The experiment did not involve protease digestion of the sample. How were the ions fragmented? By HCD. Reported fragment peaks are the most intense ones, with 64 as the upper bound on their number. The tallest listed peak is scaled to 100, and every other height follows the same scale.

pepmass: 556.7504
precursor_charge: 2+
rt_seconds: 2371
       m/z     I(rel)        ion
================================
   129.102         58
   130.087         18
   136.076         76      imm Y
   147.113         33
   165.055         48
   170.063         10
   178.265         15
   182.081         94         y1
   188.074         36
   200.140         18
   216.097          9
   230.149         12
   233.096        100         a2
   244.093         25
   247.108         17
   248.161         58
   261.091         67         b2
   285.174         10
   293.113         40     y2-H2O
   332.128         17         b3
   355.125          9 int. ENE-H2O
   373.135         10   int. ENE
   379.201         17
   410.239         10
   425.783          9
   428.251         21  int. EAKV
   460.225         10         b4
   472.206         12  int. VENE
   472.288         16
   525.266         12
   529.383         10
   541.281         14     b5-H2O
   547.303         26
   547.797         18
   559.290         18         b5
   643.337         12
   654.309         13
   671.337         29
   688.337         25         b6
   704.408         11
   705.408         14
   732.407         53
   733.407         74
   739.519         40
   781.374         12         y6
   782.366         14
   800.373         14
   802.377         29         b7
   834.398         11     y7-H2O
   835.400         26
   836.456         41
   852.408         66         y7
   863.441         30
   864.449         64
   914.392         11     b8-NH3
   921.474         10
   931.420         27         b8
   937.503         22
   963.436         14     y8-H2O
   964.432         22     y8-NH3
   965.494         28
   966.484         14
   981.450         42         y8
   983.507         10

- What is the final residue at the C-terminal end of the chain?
  Tyrosine, Y.

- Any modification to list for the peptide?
  None to report.

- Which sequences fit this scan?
  MEAKVENEY - 99%

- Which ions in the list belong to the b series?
  b2, b3, b4, b5, b6, b7 and b8.

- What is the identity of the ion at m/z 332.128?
  The ion observed at m/z 332.128 is b3. It represents the first 3 residues (MEA), charge 1+.